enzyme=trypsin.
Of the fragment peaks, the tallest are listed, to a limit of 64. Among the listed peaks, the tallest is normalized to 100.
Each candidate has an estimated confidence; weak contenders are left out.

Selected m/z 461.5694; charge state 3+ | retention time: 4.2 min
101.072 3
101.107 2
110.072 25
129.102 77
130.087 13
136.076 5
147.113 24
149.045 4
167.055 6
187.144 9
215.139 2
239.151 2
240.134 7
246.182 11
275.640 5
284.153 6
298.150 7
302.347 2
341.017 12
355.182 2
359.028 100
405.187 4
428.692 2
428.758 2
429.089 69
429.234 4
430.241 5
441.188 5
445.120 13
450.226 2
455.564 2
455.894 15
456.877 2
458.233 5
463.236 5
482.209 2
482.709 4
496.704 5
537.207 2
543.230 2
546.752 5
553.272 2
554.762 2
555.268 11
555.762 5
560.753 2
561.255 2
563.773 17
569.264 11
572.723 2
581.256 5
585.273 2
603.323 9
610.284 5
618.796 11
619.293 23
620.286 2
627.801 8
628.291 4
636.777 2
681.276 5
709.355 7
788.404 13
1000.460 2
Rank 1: KQSGGHGQYGHVK
Certainty: 99%
Mods: none | Matched intensity: 50% | Bonds covered: 8 of 12 | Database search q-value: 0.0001 | Precursor neutral mass: 1381.686 Da | Order not fixed by the main ion series: S3-G5, G7-Q8, Y9-G10
Peak assignments: y1 at 147.113 | y2 at 246.182 | y5 at 603.323 | y7 at 788.404 | y8++ at 463.236 | y11++ at 563.773 | y12++ at 627.801 | b5 at 458.233 | b6++ at 298.150 | b10 at 1000.460 | b11++ at 569.264 | b12++ at 618.796 | y1-H2O at 129.102 | y1-NH3 at 130.087 | y11-H2O++ at 554.762 | y12-NH3++ at 619.293 | b2-H2O at 239.151 | b2-NH3 at 240.134 | b11-NH3++ at 560.753 | b12-NH3++ at 610.284 | a1 at 101.107 | a5 at 430.241 | precursor-H2O+++ at 455.564 | precursor-NH3+++ at 455.894 | imm Q at 101.072 | imm H at 110.072 | imm Y at 136.076 | b11-NH3++ isotope at 561.255